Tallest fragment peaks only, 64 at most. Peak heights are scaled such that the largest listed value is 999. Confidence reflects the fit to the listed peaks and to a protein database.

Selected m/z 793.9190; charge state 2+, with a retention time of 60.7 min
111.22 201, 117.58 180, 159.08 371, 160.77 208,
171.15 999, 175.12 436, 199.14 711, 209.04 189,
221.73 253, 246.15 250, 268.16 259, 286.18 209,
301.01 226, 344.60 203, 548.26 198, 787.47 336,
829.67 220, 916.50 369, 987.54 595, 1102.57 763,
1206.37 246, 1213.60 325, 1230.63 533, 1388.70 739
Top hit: VVSAQDAESLEIVAR - 99%
Modified residues: none
Monoisotopic mass: 1585.8312 Da
Mass error: -4.9 ppm
Matched intensity: 76%
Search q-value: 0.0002
Organism: Nitrospira moscoviensis
Measured neutral mass: 1585.823 Da
Stretches of unproven order: S9-V13
Peak labels: 159.08 is internal-SA | 171.15 is a2 | 175.12 is y1 | 199.14 is b2 | 246.15 is y2 | 268.16 is b3-H2O | 286.18 is b3 | 787.47 is y7 | 916.50 is y8 | 987.54 is y9 | 1102.57 is y10 | 1213.60 is y11-NH3 | 1230.63 is y11 | 1388.70 is y13

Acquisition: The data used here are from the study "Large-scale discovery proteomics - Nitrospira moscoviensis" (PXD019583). Organism of origin: Nitrospira moscoviensis. Recorded for this sample: run type: fraction series; strain: M-1; genome: NZ_CP011801.1; material: cells; medium: NOB mineral salts medium with nitrite; setting: membrane bioreactor, steady state; extract: soluble protein fraction, high pH reversed-phase fractionated; fraction: high pH fraction 2. Protein digestion was performed with trypsin. Instrument: Q Exactive.